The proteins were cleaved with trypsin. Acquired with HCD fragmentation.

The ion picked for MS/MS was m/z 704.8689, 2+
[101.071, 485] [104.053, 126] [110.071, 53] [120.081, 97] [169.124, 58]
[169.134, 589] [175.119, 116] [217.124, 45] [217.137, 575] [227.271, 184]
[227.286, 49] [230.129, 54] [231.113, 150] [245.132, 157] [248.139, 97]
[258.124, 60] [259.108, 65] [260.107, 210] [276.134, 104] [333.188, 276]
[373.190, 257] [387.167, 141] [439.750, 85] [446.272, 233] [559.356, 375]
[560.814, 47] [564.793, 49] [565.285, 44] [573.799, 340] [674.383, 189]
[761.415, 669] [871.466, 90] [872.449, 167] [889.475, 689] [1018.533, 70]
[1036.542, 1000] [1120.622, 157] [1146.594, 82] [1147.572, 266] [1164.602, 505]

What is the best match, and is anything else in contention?
LMQFQSDILGTR - confident, 99%

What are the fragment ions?
Q immonium 101.071, M immonium 104.053, F immonium 120.081, y1 175.119, a2 217.137, b2 245.132, internal QF-28 248.139, internal MQ 260.107, internal QF 276.134, y3 333.188, b3 373.190, y4 446.272, y5 559.356, y10-18^2+ 573.799, y6 674.383, y7 761.415, y8-18 871.466, y8-17 872.449, y8 889.475, y9-18 1018.533, y9 1036.542, y10-18 1146.594, y10-17 1147.572, y10 1164.602

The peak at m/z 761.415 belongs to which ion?
That peak, m/z 761.415, is y7: the last 7 residues (SDILGTR), charge 1+.

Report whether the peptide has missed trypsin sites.
Count: 0.